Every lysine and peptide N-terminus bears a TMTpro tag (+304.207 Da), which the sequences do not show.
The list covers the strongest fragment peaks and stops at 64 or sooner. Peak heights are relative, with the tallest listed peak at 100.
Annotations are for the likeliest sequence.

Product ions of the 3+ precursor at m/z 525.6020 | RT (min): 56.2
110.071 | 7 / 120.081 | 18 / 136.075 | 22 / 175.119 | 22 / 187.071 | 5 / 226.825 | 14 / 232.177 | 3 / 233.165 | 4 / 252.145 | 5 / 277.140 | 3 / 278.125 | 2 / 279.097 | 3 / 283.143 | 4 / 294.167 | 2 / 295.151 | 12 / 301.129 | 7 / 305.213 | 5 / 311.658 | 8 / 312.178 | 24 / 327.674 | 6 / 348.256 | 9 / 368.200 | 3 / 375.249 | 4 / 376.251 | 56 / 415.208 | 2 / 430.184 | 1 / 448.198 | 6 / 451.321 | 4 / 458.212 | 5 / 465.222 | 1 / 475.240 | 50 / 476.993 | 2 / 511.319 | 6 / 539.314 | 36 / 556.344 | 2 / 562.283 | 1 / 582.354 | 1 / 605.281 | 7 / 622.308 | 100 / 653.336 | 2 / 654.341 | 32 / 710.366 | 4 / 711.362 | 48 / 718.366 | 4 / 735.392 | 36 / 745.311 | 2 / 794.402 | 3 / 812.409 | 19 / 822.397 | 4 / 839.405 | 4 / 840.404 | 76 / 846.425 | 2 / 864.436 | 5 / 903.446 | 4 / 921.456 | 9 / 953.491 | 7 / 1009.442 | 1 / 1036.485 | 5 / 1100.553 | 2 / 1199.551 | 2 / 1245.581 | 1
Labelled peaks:
175.119,y1 +R
312.178,y2 +H
475.240,y3 +Y
622.308,y4 +F
311.658,y4 2+
735.392,y5 +I
368.200,y5 2+
864.436,y6 +E
921.456,y7 +G
1036.485,y8 +D
1199.551,y9 +Y
376.251,b1 +A
539.314,b2 +Y
654.341,b3 +D
711.362,b4 +G
840.404,b5 +E
953.491,b6 +I
1100.553,b7 +F
294.167,y2-H2O
295.151,y2-NH3
458.212,y3-NH3
605.281,y4-NH3
718.366,y5-NH3
846.425,y6-H2O
903.446,y7-H2O
822.397,b5-H2O
348.256,a1
511.319,a2
812.409,a5
187.071,int GE
279.097,int YD
301.129,int YH
448.198,int FYH
110.071,Imm-H
120.081,Imm-F
136.075,Imm-Y
305.213,intact tag
Candidate: AYDGEIFYHR
How sure: 99%
Also possible: none close
Formula: C67[13C]7H104N16[15N]2O20
Calculated monoisotopic mass: 1573.7850 Da
Mass error: -0.5 ppm
Matched intensity: 90%
Bond coverage: 9 of 9
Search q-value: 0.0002
Neutral mass: 1573.784 Da

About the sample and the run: Protease: trypsin. Instrument: Orbitrap Fusion Lumos.